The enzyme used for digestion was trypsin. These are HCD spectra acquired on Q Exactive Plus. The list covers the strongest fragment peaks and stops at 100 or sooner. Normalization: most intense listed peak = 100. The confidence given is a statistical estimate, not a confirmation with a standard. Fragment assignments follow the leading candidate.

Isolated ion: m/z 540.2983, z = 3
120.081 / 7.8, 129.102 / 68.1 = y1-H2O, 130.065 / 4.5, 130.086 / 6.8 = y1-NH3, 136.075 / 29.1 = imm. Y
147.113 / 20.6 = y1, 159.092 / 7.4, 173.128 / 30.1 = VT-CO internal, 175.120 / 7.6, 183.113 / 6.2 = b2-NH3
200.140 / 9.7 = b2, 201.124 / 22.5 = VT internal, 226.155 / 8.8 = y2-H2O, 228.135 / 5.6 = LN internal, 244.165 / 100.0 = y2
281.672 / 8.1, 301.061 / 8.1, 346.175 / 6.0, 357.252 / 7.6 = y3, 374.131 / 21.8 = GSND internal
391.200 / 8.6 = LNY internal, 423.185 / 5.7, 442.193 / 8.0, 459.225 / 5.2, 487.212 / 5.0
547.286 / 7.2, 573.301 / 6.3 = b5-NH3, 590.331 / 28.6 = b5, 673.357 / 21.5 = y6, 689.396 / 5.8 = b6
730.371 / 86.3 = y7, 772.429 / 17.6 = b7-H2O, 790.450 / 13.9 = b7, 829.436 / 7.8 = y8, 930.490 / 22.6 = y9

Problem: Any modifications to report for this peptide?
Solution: No.

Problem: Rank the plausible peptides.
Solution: AKLNYVTVGSNDLPK [99%]

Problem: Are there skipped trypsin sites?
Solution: The missed-cleavage count is 1, with no cut after K2.

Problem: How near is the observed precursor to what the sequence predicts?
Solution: The m/z calculates to 540.2982, so the error is +0.3 ppm.

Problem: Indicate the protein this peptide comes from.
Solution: Glyoxalase family protein (CCNA_00157, A0A0H3C5B2), residues 2 to 16.